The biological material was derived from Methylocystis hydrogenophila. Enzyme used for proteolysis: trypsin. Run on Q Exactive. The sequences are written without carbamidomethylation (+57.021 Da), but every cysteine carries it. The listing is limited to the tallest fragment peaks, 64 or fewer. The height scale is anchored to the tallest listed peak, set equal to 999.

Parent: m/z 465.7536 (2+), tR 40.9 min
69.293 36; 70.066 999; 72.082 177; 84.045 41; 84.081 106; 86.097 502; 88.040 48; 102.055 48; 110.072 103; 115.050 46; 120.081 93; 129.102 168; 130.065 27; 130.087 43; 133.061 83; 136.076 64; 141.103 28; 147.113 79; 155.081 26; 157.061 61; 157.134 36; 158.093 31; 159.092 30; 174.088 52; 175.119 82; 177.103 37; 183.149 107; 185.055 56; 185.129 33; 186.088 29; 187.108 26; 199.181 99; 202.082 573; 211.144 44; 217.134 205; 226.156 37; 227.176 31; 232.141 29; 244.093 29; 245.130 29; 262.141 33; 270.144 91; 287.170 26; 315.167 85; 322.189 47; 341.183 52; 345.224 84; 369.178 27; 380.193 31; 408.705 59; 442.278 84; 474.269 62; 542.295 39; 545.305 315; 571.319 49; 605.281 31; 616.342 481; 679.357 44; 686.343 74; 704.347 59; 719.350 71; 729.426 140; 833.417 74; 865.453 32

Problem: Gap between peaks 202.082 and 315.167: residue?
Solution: A residue mass of 113.084, that of leucine or isoleucine (L/I), matches the observed gap of 113.085.

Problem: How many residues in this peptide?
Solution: Its length is 9 residues.

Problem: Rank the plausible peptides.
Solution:
#1 SNIAAELGR (prob. 99%)

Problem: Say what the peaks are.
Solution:
m/z 175.119: y1
m/z 232.141: y2
m/z 345.224: y3
m/z 474.269: y4
m/z 545.305: y5
m/z 616.342: y6
m/z 729.426: y7
m/z 202.082: b2
m/z 315.167: b3
m/z 158.093: y1-NH3
m/z 185.055: b2-NH3
m/z 369.178: b4-NH3
m/z 174.088: a2
m/z 287.170: a3
m/z 84.045: imm E-H2O
m/z 86.097: imm L/I
m/z 102.055: imm E

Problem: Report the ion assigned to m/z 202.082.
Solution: That peak, m/z 202.082, is b2: the first 2 residues (SN), charge 1+.